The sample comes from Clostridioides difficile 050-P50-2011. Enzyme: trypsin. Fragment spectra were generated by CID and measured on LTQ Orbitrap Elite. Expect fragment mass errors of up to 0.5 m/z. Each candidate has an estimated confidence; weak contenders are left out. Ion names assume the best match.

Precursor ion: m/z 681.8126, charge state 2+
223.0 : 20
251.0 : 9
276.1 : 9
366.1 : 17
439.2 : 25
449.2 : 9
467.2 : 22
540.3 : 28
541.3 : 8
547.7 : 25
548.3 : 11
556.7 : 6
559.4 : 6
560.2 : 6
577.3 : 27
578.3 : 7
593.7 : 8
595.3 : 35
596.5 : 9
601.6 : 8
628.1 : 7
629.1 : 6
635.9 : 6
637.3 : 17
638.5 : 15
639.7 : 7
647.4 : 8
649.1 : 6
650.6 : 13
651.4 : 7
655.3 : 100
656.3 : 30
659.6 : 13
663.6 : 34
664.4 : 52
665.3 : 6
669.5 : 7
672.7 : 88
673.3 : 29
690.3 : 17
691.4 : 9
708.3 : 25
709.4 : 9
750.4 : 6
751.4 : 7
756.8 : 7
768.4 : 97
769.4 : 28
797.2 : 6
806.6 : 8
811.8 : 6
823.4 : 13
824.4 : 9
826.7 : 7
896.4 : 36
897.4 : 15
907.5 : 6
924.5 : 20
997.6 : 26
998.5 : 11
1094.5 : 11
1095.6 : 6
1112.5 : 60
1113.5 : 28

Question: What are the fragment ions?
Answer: y2 +TR = 276.1 | y3 +Y = 439.2 | y4 +T = 540.3 | y5 +D = 655.3 | y6 +L = 768.4 | y7 +Q = 896.4 | y8 +T = 997.6 | y9 +D = 1112.5 | y9^2+ = 556.7 | b2 +SY = 251.0 | b3 +D = 366.1 | b4 +T = 467.2 | b5 +Q = 595.3 | b6 +L = 708.3 | b7 +D = 823.4 | b8 +T = 924.5 | y5-18 = 637.3 | y6-18 = 750.4 | y6-17 = 751.4 | y9-18 = 1094.5 | b5-18 = 577.3 | b6-18 = 690.3 | b8-17 = 907.5 | a2 = 223.0 | p-18^2+ = 672.7 | y4 iso1 = 541.3 | y5 iso1 = 656.3 | b6-18 iso1 = 691.4 | b6 iso1 = 709.4 | y6 iso1 = 769.4 | y7 iso1 = 897.4 | y8 iso1 = 998.5 | y9-18 iso1 = 1095.6 | y9 iso1 = 1113.5

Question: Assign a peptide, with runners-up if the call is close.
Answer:
1. SYDTQLDTYTR, probability 99%

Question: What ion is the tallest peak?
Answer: Ion: y5. m/z: 655.3. Corresponds to the last 5 residues (DTYTR), charge 1+.

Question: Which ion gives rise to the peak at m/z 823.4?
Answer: Ion: b7. m/z: 823.4. Corresponds to the first 7 residues (SYDTQLD), charge 1+.

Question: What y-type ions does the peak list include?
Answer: y2, y3, y4, y5, y6, y7, y8 and y9.

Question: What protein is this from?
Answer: D-alanyl-D-alanine carboxypeptidase, M15 family (DD-peptidase) (DD-carboxypeptidase) (SAMEA1710456_01795, A0AAX3GZS5), residues 126 to 136 (other genes whose proteins hold it: 2).